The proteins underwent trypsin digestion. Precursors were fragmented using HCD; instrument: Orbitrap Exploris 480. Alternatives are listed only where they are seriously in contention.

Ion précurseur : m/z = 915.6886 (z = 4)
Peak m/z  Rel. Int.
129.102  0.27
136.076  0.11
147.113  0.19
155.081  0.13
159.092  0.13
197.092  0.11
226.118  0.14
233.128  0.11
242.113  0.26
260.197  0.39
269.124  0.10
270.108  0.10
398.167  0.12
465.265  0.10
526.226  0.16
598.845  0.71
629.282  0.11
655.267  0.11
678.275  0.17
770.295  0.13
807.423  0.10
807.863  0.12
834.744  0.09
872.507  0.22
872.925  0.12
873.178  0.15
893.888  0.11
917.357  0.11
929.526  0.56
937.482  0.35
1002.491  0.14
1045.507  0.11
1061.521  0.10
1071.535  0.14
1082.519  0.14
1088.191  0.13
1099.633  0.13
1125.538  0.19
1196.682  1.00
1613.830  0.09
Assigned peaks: 129.102 is y1-H2O, 136.076 is imm. Y, 147.113 is y1, 155.081 is int. PG, 226.118 is int. PQ, 242.113 is a2, 260.197 is y2, 269.124 is int. PGN, 270.108 is b2, 398.167 is b3, 465.265 is y8++, 526.226 is b4, 598.845 is y11++, 655.267 is b5, 678.275 is int. PYSSNE, 770.295 is b6, 807.423 is y15++, 834.744 is y23+++, 872.507 is y7, 893.888 is b15++, 917.357 is b7, 929.526 is y8, 937.482 is y17++, 1002.491 is y27+++, 1045.507 is y28+++, 1071.535 is y20++, 1088.191 is y29+++, 1099.633 is y10, 1196.682 is y11, 1613.830 is y15
Best match: (cam)-DPQQEDFLQGRM(ox)PGNPYSSNEPGIGPLMRDIK (fair, 75%)